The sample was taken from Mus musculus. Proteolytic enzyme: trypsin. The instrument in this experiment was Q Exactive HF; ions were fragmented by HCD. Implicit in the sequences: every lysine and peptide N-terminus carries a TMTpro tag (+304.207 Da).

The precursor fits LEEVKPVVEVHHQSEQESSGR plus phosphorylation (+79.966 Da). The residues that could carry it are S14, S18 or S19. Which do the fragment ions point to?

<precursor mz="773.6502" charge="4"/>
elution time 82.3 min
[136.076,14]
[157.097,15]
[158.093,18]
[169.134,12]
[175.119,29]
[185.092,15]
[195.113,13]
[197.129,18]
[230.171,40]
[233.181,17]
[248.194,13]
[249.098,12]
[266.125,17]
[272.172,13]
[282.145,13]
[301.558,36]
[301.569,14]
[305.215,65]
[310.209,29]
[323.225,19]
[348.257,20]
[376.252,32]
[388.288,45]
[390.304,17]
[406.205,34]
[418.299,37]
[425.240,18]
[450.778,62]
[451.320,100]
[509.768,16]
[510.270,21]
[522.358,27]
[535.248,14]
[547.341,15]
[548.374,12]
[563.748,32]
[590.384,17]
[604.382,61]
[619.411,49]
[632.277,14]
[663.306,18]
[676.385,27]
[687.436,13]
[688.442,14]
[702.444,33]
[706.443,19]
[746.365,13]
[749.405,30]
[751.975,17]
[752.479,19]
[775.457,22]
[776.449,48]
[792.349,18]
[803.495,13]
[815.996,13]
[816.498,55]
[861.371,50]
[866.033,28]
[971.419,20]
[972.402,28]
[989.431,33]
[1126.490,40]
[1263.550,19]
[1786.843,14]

It sits on S14: LEEVKPVVEVHHQS(+79.97)EQESSGR. Compatible with y4 at 406.205, y6 at 663.306 and y7 at 792.349: S14. Not compatible: S18. The ion evidence from y4 at 406.205, y6 at 663.306 and y7 at 792.349 matches a modified S14 and not a modification on S19.

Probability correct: 99%
Ion assignments: {"158.09": "y1-NH3", "175.12": "y1", "305.22": "intact tag", "390.30": "a1", "406.21": "y4", "418.30": "b1", "425.24": "internal-PVVE", "535.25": "y5", "547.34": "b2", "563.75": "y10-H3PO4++", "604.38": "b5++", "632.28": "y11-H3PO4++", "663.31": "y6", "676.39": "b3", "702.44": "b7++", "751.98": "b8++", "752.48": "b8++ M+1", "775.46": "b4", "792.35": "y7", "816.50": "b9++", "861.37": "y8-H3PO4", "866.03": "b10++", "989.43": "y9-H3PO4", "1126.49": "y10-H3PO4", "1263.55": "y11-H3PO4", "1786.84": "y16-H3PO4"}